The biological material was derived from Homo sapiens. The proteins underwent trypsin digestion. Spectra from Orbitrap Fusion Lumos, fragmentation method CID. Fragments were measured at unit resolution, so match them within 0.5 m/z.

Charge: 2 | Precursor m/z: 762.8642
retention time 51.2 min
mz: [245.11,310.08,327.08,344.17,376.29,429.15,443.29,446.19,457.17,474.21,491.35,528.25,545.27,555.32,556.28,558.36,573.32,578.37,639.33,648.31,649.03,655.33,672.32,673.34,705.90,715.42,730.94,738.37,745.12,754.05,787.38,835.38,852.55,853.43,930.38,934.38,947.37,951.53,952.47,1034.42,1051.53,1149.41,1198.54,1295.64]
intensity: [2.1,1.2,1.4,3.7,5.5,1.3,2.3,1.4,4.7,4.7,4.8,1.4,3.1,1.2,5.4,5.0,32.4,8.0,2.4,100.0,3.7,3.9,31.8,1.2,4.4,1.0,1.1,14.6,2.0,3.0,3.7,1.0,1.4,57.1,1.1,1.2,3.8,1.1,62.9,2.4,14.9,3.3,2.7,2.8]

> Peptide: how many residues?
Residue count: 11.

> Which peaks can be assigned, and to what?
* 310.08 = b3-NH3
* 376.29 = y1
* 457.17 = b4-NH3
* 474.21 = b4
* 491.35 = y2
* 545.27 = a5
* 556.28 = b5-NH3
* 573.32 = b5
* 578.37 = y3
* 639.33 = y9-H2O++
* 648.31 = y9++
* 655.33 = b6-NH3
* 672.32 = b6
* 673.34 = b6 isotope
* 705.90 = y10++
* 738.37 = y4
* 754.05 = precursor-H2O++
* 787.38 = b7
* 835.38 = y5-H2O
* 853.43 = y5
* 930.38 = b8-NH3
* 947.37 = b8
* 952.47 = y6
* 1034.42 = b9
* 1051.53 = y7
* 1149.41 = b10
* 1198.54 = y8
* 1295.64 = y9

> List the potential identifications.
* NDPFVVDC[Carbamidomethyl]SDK[TMT6plex], 0.99

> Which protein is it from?
AT-rich interactive domain-containing protein 1A (ARID1A, O14497), residues 1820 to 1830.

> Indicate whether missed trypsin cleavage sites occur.
It has none.

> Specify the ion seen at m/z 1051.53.
The peak at m/z 1051.53 belongs to y7, i.e. the last 7 residues (VVDCSDK), charge 1+.